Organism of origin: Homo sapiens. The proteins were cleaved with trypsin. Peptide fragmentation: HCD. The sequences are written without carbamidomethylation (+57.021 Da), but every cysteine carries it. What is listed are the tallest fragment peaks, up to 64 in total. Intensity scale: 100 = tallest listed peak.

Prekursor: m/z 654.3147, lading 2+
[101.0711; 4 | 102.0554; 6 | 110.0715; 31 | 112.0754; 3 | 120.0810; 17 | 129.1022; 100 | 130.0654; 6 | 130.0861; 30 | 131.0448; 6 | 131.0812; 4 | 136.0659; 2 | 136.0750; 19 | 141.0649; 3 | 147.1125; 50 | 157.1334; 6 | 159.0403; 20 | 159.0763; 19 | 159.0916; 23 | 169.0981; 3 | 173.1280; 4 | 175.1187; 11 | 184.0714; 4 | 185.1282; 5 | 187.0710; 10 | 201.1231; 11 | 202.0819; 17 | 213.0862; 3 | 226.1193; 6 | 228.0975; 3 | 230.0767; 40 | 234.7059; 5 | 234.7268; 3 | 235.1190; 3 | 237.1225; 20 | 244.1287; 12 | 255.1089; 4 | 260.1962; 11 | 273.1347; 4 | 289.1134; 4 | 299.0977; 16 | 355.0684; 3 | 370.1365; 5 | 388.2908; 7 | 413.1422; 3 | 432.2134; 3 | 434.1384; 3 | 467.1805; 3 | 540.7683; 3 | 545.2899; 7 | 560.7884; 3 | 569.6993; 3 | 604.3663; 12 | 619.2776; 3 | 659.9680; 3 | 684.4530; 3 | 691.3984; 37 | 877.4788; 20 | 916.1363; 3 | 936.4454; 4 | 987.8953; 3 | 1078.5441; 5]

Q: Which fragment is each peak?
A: y1 at 147.1125; y2 at 260.1962; y3 at 388.2908; y5 at 604.3663; y6 at 691.3984; y7 at 877.4788; y9 at 1078.5441; b1 at 159.0403; b2 at 230.0767; y1-H2O at 129.1022; y1-NH3 at 130.0861; b3-H2O at 299.0977; b4-H2O at 413.1422; a1 at 131.0448; a2 at 202.0819; a3 at 289.1134; internal AS-CO at 131.0812; internal AS-H2O at 141.0649; internal AS at 159.0763; internal DK at 244.1287; imm. W at 159.0916

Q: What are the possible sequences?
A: [Carbamyl]-DASNWSTDKLK
P(correct): 99%
Not ruled out: n/a